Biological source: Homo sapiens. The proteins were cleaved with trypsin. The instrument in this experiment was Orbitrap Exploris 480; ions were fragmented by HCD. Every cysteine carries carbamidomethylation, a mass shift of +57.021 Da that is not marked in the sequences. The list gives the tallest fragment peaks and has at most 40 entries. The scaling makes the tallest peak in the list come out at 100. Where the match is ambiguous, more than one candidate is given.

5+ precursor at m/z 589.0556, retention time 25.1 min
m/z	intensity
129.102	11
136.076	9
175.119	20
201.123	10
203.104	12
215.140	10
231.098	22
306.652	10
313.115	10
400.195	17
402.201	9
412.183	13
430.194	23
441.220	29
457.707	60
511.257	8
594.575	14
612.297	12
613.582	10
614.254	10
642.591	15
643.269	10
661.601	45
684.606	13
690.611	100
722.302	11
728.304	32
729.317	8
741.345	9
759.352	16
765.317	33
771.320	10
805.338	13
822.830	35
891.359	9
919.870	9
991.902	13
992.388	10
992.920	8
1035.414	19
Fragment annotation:
y1 175.119
y3 441.220
y6++ 400.195
y7++ 457.707
y12++ 765.317
y13++ 822.830
y14++ 891.359
y14+++ 594.575
y15++ 919.870
y15+++ 613.582
y16+++ 642.591
y17++ 991.902
y17+++ 661.601
y18++ 1035.414
y18+++ 690.611
y19+++ 728.304
y20+++ 771.320
b5 430.194
b8 759.352
b5-H2O 412.183
b6-H2O 511.257
b7-H2O 612.297
b8-H2O 741.345
a2 129.102
a5 402.201
internal VT 201.123
internal TE-CO 203.104
internal TE 231.098
imm Y 136.076
Assignment: VGGSEVTELSGSGHDSSYYDDRSDHER
P(correct): 0.99
Other contenders: n/a
Molecular formula: C119H177N37O51
Calculated mass: 2940.2394 Da
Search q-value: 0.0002
Protein match: Bromodomain-containing protein 9 (BRD9, Q9H8M2)
Location: 34-60
Taxon: Homo sapiens